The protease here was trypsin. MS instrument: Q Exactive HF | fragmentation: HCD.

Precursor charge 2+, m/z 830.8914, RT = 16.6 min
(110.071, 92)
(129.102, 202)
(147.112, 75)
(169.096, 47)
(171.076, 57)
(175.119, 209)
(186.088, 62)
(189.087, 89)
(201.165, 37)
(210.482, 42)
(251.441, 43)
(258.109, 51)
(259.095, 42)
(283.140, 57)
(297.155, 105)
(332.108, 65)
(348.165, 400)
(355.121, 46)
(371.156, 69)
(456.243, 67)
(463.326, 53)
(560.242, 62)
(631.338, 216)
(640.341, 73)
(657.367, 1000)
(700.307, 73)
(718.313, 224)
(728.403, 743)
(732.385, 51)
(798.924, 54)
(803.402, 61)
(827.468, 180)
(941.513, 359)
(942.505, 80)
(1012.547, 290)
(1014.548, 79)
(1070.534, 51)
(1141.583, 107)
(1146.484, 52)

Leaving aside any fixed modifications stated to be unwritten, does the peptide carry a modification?
None to report.

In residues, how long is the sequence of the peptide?
Its length is 16 residues.

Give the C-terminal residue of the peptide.
Arginine (R).

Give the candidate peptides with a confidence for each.
STSDEEANVAPGQTVR
Confidence in the match: high

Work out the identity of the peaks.
* 169.096 = int AP
* 171.076 = b2-H2O
* 175.119 = y1
* 186.088 = int AN
* 189.087 = b2
* 258.109 = b3-H2O
* 283.140 = int PGQ
* 332.108 = int SDE
* 640.341 = y6-NH3
* 657.367 = y6
* 728.403 = y7
* 827.468 = y8
* 941.513 = y9
* 1012.547 = y10
* 1141.583 = y11

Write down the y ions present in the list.
y1, y6, y7, y8, y9, y10 and y11.

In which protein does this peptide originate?
Threonylcarbamoyl-AMP synthase (PTTT1_LOCUS51910, A0A8J9TZ94), residues 225 to 240.

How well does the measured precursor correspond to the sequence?
With a calculated m/z of 830.8923, the error comes to -1.1 ppm.